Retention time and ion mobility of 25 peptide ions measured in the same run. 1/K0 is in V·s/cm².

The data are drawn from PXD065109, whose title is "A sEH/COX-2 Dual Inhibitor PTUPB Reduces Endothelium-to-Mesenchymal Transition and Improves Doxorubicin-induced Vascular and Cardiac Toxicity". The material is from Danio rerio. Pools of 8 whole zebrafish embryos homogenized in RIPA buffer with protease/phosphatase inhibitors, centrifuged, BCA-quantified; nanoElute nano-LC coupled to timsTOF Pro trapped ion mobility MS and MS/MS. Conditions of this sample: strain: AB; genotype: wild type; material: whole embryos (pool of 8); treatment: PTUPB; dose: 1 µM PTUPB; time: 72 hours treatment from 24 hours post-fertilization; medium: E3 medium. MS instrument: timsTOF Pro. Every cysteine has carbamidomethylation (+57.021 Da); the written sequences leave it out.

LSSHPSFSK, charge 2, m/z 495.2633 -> 1/K0 0.804, RT 21.5 min
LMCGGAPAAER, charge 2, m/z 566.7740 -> 1/K0 0.852, RT 23.2 min
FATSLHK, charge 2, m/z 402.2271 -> 1/K0 0.746, RT 21.7 min
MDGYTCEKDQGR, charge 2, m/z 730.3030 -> 1/K0 0.948, RT 19.0 min
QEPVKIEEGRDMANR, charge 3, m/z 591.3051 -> 1/K0 0.851, RT 24.6 min
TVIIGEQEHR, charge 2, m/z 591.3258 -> 1/K0 0.887, RT 24.0 min
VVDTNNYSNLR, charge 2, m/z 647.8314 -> 1/K0 0.914, RT 26.5 min
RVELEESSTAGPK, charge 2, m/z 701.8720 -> 1/K0 0.947, RT 22.9 min
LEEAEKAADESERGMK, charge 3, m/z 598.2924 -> 1/K0 0.855, RT 22.5 min
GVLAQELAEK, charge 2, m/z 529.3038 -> 1/K0 0.833, RT 32.2 min
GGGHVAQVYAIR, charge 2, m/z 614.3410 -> 1/K0 0.904, RT 27.2 min
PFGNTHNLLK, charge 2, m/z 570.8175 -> 1/K0 0.878, RT 29.1 min
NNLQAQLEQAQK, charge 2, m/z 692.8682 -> 1/K0 0.934, RT 29.0 min
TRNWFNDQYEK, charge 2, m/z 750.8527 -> 1/K0 0.970, RT 31.6 min
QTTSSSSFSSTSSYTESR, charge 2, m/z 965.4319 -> 1/K0 1.074, RT 25.7 min
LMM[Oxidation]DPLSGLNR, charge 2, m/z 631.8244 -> 1/K0 0.899, RT 59.8 min
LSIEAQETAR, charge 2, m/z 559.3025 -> 1/K0 0.842, RT 26.6 min
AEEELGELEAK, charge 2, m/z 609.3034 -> 1/K0 0.879, RT 30.3 min
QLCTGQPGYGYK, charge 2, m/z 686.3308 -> 1/K0 0.934, RT 26.4 min
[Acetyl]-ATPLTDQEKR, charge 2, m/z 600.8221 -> 1/K0 0.904, RT 25.4 min
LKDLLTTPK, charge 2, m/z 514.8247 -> 1/K0 0.852, RT 30.1 min
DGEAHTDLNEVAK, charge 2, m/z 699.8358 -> 1/K0 0.953, RT 23.7 min
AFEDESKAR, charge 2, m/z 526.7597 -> 1/K0 0.837, RT 18.1 min
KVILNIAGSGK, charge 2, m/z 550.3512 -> 1/K0 0.868, RT 29.7 min
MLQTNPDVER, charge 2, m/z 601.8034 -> 1/K0 0.878, RT 25.6 min